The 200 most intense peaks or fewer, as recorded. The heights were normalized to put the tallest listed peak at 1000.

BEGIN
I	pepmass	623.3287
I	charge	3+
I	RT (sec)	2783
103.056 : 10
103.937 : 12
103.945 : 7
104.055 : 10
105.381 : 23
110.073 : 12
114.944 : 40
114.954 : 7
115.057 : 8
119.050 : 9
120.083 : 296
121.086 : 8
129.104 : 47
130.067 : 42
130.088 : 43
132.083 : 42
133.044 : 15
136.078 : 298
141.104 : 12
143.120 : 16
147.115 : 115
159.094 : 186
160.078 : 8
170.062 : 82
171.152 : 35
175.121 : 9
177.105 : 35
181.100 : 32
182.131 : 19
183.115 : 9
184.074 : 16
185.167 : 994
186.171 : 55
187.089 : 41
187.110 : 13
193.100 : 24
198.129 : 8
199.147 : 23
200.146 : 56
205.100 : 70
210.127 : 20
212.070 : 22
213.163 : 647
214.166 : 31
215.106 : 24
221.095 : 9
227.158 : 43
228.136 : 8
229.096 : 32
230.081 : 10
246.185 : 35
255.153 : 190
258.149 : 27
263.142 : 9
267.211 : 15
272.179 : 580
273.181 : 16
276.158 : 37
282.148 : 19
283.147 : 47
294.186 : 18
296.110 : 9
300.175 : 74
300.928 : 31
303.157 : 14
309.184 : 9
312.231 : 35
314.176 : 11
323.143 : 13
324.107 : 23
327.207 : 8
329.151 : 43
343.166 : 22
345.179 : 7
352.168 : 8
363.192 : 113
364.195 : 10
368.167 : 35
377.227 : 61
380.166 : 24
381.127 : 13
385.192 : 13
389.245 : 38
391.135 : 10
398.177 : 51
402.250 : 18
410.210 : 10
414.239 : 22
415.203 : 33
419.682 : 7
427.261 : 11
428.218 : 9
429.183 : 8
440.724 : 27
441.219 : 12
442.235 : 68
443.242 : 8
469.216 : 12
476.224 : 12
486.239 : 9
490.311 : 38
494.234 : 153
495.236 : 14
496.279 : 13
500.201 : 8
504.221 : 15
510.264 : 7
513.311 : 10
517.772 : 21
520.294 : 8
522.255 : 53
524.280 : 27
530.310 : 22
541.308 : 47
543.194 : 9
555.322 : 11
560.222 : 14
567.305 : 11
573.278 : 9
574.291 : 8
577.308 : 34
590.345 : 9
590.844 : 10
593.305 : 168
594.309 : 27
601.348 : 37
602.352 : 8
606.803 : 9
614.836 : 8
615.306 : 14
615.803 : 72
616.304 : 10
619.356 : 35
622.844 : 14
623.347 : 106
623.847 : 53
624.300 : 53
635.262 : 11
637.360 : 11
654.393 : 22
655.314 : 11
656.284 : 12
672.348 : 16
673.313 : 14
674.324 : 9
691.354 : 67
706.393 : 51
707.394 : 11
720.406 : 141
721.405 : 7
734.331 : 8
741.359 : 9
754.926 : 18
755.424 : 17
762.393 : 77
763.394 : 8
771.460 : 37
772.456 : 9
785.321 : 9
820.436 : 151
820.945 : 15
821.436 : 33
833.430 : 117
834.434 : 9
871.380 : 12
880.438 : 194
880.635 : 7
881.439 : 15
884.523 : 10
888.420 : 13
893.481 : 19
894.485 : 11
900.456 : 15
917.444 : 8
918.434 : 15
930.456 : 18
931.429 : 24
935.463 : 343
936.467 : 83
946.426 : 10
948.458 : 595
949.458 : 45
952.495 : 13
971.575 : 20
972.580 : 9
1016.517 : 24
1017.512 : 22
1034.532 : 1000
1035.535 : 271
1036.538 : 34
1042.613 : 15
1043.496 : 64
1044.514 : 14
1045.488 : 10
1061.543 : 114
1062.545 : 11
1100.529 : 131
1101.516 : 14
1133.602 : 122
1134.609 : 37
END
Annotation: y1 175.121 | y3 402.250 | y4 530.310 | y5 601.348 | y7 771.460 | y9 971.575 | y10 1042.613 | y11^2 590.345 | y14^2 754.926 | y15^2 820.436 | b2 229.096 | b2-NH3 212.070 | immonium M 104.055 | immonium H 110.073 | y11^2+i 590.844 | y5+i 602.352 | y14^2+i 755.424 | y15^2+i 820.945 | y9+i 972.580
Candidate peptides:
- NNMTDIHASIGLAQINR (prob. 90%)
Modifications: none | Molecular formula: C77H130N26O26S | Theoretical neutral mass: 1866.9370 Da | Explained intensity: 4% | Protein: Capsular biosynthesis protein (CKN69_01935, A0A7Z8G6P2) | Protein's organism: Carnobacterium divergens | Residues whose order the peaks leave open: T4-I6, S9-I10, G11-L12, I15-N16
Likely co-fragmented peptide: IVVDNIVMSEK, charge 2, m/z 623.85; its peaks: y1 147.115 | b2 213.163 | y2 276.158 | b3 312.231 | y3 363.192 | b4 427.261 | y4 494.234 | b5 541.308 | y5 593.305 | b6 654.393 | y6 706.393 | y8 935.463 | y9 1034.532 | y10 1133.602

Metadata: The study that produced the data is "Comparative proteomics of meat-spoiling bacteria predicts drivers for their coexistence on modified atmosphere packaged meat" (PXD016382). The digesting enzyme was trypsin. Instrument: Q Exactive HF-X (fragmentation by HCD).